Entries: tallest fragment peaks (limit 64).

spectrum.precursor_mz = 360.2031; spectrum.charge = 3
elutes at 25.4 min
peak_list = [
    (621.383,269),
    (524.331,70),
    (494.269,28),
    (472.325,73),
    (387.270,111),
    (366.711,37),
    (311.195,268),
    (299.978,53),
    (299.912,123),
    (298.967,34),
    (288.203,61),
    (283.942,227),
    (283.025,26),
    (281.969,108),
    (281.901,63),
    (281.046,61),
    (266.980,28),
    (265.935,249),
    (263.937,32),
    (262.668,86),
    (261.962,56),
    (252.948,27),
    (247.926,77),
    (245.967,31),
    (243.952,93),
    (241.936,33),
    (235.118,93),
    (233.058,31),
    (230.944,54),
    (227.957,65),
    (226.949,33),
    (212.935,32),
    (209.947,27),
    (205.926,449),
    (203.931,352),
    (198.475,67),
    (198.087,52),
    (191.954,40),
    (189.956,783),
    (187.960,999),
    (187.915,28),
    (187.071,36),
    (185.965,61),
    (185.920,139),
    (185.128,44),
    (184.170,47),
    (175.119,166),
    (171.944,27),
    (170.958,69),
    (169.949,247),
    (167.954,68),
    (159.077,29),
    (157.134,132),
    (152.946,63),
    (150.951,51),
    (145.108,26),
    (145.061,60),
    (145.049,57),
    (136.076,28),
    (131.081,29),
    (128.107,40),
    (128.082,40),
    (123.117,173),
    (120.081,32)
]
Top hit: LASGEPHVIR - 0.90
Matched intensity: 18% | Backbone bonds with an ion: 6 of 9 | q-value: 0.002 | Protein's organism: Echinicola pacifica | Residues whose order the peaks leave open: L1-A2, S3-E5
Interpreted peaks: 175.119 [y1]; 288.203 [y2]; 387.270 [y3]; 524.331 [y4]; 262.668 [y4^2+]; 621.383 [y5]; 311.195 [y5^2+]; 185.128 [b2]; 366.711 [y6-H2O^2+]; 157.134 [a2]

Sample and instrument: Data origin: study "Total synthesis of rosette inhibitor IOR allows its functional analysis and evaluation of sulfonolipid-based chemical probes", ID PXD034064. The protein sample was treated with trypsin for digestion.